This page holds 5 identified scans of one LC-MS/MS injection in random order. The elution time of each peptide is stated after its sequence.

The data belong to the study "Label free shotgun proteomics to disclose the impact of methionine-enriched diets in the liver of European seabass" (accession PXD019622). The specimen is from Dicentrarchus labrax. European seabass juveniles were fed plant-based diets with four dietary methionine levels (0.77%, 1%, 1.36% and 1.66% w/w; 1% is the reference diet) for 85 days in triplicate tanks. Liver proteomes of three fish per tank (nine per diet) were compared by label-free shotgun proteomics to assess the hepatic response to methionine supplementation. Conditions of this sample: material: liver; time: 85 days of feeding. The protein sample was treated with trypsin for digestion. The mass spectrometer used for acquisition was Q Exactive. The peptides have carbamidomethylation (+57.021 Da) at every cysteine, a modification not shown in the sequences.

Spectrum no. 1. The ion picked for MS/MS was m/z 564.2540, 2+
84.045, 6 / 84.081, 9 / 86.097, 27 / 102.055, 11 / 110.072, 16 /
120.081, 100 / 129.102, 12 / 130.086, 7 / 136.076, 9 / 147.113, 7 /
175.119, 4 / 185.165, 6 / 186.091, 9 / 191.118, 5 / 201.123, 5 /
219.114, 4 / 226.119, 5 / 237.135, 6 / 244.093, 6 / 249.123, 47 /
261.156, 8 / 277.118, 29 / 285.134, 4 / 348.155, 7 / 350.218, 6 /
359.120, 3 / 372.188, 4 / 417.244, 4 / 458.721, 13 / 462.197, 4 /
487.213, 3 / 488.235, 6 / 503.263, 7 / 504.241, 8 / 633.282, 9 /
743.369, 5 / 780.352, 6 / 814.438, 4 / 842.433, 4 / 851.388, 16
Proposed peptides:
1. FEAFENENK (confidence 0.99)
Fragment assignments: 147.11 -> y1, 261.16 -> y2, 504.24 -> y4, 633.28 -> y5, 780.35 -> y6, 851.39 -> y7, 277.12 -> b2, 348.16 -> b3, 129.10 -> y1-18, 130.09 -> y1-17, 372.19 -> y3-18, 487.21 -> y4-17, 249.12 -> a2, 191.12 -> internal AF-28, 219.11 -> internal AF, 244.09 -> internal EN, 462.20 -> internal AFEN, 84.05 -> imm E-18, 84.08 -> imm K-17, 102.06 -> imm E, 120.08 -> imm F
RT: 38.8 min

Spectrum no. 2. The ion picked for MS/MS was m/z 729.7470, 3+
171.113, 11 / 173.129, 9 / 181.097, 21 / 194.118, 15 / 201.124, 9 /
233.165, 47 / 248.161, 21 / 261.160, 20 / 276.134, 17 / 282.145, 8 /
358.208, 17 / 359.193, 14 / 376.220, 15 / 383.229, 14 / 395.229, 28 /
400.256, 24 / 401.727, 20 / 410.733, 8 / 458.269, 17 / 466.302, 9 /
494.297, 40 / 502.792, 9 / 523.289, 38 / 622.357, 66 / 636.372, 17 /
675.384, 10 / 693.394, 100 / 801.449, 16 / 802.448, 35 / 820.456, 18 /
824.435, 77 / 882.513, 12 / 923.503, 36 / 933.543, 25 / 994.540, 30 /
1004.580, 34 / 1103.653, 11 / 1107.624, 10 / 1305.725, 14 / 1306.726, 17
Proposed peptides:
1. LFPPSLVQPTLAVMGLFQTK (confidence 0.99)
Fragment assignments: 248.16 -> y2, 376.22 -> y3, 523.29 -> y4, 636.37 -> y5, 693.39 -> y6, 824.44 -> y7, 923.50 -> y8, 994.54 -> y9, 1107.62 -> y10, 1305.73 -> y12, 261.16 -> b2, 882.51 -> b8, 358.21 -> y3-18, 359.19 -> y3-17, 675.38 -> y6-18, 233.17 -> a2, 171.11 -> internal AV, 173.13 -> internal SL-28, 201.12 -> internal SL, 276.13 -> internal FQ, 282.15 -> internal PPS, 383.23 -> internal PTLA, 395.23 -> internal PPSL, 494.30 -> internal PPSLV, 622.36 -> internal PPSLVQ, 1306.73 -> y12 isotope
RT: 149.1 min

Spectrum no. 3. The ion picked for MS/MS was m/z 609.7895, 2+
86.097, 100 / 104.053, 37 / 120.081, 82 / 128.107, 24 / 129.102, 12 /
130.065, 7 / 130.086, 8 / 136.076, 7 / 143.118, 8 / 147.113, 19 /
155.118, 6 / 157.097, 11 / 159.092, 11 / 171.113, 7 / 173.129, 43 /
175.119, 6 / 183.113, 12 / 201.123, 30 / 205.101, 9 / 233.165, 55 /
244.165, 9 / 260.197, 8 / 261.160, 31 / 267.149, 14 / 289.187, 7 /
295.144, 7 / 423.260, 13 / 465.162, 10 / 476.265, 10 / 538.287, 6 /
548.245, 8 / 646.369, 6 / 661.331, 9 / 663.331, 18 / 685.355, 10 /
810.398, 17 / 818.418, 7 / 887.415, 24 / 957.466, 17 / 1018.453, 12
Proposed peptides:
1. VTMSDFDYLK (confidence 0.99)
Fragment assignments: 147.11 -> y1, 260.20 -> y2, 423.26 -> y3, 538.29 -> y4, 685.36 -> y5, 887.42 -> y7, 1018.45 -> y8, 201.12 -> b2, 129.10 -> y1-18, 130.09 -> y1-17, 183.11 -> b2-18, 173.13 -> a2, 465.16 -> internal SDFD, 86.10 -> imm L/I, 104.05 -> imm M, 120.08 -> imm F, 136.08 -> imm Y
RT: 97.3 min

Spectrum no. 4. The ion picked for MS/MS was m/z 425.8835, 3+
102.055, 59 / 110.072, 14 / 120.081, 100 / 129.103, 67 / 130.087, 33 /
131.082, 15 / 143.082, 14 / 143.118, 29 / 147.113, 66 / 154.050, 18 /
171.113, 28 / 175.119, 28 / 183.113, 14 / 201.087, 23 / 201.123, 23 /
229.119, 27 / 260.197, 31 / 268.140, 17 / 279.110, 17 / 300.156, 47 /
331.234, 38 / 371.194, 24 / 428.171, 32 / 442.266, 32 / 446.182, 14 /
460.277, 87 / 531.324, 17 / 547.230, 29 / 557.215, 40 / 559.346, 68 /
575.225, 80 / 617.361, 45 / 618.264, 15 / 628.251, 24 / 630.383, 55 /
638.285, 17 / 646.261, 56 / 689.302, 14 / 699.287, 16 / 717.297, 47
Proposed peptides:
1. ERCEAAVEALK (confidence 0.99)
Fragment assignments: 147.11 -> y1, 260.20 -> y2, 331.23 -> y3, 460.28 -> y4, 559.35 -> y5, 630.38 -> y6, 446.18 -> b3, 575.23 -> b4, 646.26 -> b5, 717.30 -> b6, 129.10 -> y1-18, 130.09 -> y1-17, 442.27 -> y4-18, 268.14 -> b2-18, 428.17 -> b3-18, 557.22 -> b4-18, 279.11 -> b4-18^2+, 628.25 -> b5-18, 699.29 -> b6-18, 102.06 -> a1, 547.23 -> a4, 618.26 -> a5, 689.30 -> a6, 143.08 -> internal AA, 143.12 -> internal AV-28, 171.11 -> internal AV, 201.09 -> internal EA, 201.12 -> internal VE-28, 229.12 -> internal VE, 300.16 -> internal AVE, 371.19 -> internal EAAV
RT: 27.0 min

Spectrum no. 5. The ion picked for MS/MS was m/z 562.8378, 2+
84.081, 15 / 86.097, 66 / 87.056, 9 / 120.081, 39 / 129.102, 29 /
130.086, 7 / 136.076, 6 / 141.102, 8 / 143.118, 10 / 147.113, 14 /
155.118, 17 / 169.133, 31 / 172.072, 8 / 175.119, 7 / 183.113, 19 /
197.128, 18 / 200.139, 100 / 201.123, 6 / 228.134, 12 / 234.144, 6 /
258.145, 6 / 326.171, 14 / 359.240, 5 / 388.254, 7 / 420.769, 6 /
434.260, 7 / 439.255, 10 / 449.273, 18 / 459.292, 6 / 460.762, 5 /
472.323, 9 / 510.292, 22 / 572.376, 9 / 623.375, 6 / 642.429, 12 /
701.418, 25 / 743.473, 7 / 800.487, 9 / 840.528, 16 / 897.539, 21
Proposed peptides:
1. NIPVELAIQK (confidence 0.99)
Fragment assignments: 147.11 -> y1, 388.25 -> y3, 459.29 -> y4, 572.38 -> y5, 701.42 -> y6, 800.49 -> y7, 897.54 -> y8, 449.27 -> y8^2+, 228.13 -> b2, 129.10 -> y1-18, 130.09 -> y1-17, 258.15 -> y2-17, 87.06 -> a1, 200.14 -> a2, 169.13 -> internal PV-28, 197.13 -> internal PV, 326.17 -> internal PVE, 439.26 -> internal IPVE, 510.29 -> internal PVELA, 623.38 -> internal PVELAI, 84.08 -> imm K-17, 86.10 -> imm L/I
Probably co-isolated: GNNPTGLLALR [z=2] - 172.07 -> b2, 175.12 -> y1, 359.24 -> y3, 472.32 -> y4, 642.43 -> y6, 743.47 -> y7, 840.53 -> y8
RT: 75.3 min